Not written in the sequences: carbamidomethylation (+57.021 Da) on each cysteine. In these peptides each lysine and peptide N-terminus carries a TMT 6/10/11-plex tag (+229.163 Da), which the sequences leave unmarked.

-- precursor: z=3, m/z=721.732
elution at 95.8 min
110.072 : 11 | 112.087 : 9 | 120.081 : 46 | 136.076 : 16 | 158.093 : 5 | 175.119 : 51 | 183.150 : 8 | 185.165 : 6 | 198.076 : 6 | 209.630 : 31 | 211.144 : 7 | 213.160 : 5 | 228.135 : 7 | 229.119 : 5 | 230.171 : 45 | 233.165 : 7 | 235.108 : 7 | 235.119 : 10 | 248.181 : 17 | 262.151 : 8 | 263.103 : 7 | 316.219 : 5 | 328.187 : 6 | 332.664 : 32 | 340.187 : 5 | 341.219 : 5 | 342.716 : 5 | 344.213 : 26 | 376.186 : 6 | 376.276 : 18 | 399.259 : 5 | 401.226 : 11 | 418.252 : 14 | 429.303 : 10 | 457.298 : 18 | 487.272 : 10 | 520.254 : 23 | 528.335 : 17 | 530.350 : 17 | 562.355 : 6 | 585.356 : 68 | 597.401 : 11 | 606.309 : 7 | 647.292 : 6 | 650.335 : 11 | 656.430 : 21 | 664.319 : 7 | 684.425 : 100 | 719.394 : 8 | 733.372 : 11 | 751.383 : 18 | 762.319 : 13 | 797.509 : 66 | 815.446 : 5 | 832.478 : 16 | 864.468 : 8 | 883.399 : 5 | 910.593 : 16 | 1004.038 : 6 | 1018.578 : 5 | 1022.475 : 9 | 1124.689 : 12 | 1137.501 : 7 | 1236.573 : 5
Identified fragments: b5 684.43; b4 585.36; b6 797.51; y1 175.12; imm(F) 120.08; whole tag 230.17; y5^2 332.66; y3^2 209.63; b1 344.21; y8^2 520.25; a5 656.43; b2 457.30; b3 528.34; b7 910.59; y3 418.25; y6-NH3 762.32; b9 1124.69; y3-NH3 401.23; a2 429.30; imm(R-NH3) 112.09; y8-NH3 1022.48; y9-NH3 1137.50; DF-CO internal 235.11; AGV internal 228.14; DF internal 263.10; y5 664.32; VI-CO internal 185.17; y5-NH3 647.29; DFI internal 376.19; IVD internal 328.19; y10-NH3 1236.57; y1-NH3 158.09; IAGV internal 341.22; ID internal 229.12; a1 316.22; VI internal 213.16
Candidates, best first: {"NIAGVIIVDFIDMDSRR": "99%"}
Theoretical neutral mass: 2162.1721 Da
Share of listed intensity explained: 73%
Bonds covered: 11 of 16
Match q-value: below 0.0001
Order not fixed by the main ion series: V8-D9, F10-D12, M13-D14, S15-R16
Likely co-fragmented peptide: EGAYTLVLDFASPHVDFETWK (4+), giving y1 376.28; b3 487.27; y2 562.36; b4 650.34; b5 751.38; b6 864.47

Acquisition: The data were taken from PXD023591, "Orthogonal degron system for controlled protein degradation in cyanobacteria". Origin (species): Synechococcus elongatus PCC 7942 = FACHB-805. Sample conditions: strain: PCC 7942; method: TMT labelling, nanoLC-MS/MS Q Exactive HF-X, HCD DDA; mixed conditions: uninduced, 2 h induced, 4 h induced degron system (3 replicates each). Proteins were proteolysed with trypsin.